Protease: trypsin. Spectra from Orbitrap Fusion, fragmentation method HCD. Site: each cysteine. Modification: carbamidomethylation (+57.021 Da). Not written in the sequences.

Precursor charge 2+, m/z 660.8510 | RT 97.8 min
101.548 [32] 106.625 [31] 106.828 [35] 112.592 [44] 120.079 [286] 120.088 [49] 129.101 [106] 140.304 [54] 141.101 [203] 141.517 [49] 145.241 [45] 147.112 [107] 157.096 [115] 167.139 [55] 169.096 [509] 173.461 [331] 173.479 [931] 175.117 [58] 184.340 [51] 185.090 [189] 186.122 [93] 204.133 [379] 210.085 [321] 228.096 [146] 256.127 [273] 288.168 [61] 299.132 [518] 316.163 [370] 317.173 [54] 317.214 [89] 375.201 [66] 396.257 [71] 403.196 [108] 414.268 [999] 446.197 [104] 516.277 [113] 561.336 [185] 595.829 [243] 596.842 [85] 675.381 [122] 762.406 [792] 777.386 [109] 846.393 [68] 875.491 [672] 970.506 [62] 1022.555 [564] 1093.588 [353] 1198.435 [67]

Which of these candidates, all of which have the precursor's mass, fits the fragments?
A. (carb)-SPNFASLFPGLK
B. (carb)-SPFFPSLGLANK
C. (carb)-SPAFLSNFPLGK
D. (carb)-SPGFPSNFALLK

C
Matching b and y ions: 7 for A, 4 for B, 14 for C and 4 for D.

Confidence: 90%
Peak identities:
- y4, 414.268
- y7, 762.406
- y8, 875.491
- y9, 1022.555
- b3, 299.132
- PA internal, 169.096
- y2, 204.133
- PAF internal, 316.163
- y10, 1093.588
- b2-H2O, 210.085
- Imm-F, 120.079
- y11²⁺, 595.829
- PA-CO internal, 141.101
- y5, 561.336
- b2, 228.096
- y6, 675.381
- PAFLS internal, 516.277
- y1, 147.112
- y1-H2O, 129.101
- b4, 446.197
- y2-H2O, 186.122
- y3, 317.214
- y4-H2O, 396.257